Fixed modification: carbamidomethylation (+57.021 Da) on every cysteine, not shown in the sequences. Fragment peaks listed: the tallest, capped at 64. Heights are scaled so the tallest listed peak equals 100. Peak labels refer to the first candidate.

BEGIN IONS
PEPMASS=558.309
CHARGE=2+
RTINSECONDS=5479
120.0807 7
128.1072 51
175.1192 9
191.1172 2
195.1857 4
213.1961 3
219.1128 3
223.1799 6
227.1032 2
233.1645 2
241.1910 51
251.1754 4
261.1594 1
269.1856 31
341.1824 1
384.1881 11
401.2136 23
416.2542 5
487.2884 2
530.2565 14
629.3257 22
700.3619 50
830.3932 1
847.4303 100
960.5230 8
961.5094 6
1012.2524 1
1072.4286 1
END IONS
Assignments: 175.1192 y1+, 401.2136 y3+, 530.2565 y4+, 629.3257 y5+, 700.3619 y6+, 847.4303 y7+, 960.5230 y8+, 269.1856 b2+, 416.2542 b3+, 487.2884 b4+, 384.1881 y3-NH3+, 251.1754 b2-H2O+, 128.1072 a1+, 241.1910 a2+, 191.1172 internal FA-CO, 219.1128 internal FA, 227.1032 internal EP, 233.1645 internal LF-CO, 261.1594 internal LF, 120.0807 imm. F
Top candidate: (+42.01)-LLFAVEPER
Conf.: 0.85
Could also be: none found
Molecular formula: C52H82N12O15
Monoisotopic mass: 1114.6023 Da
Share of listed intensity explained: 94%
Backbone bonds with an ion: 7 of 8
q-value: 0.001
Neutral mass: 1114.603 Da

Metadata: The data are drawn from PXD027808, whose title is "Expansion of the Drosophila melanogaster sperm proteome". The analysed material came from Drosophila melanogaster. Conditions of this sample: strain: w1118; material: sperm from seminal vesicles; time: 7 days old; medium: cornmeal medium. Enzyme: trypsin. Instrument: Q Exactive.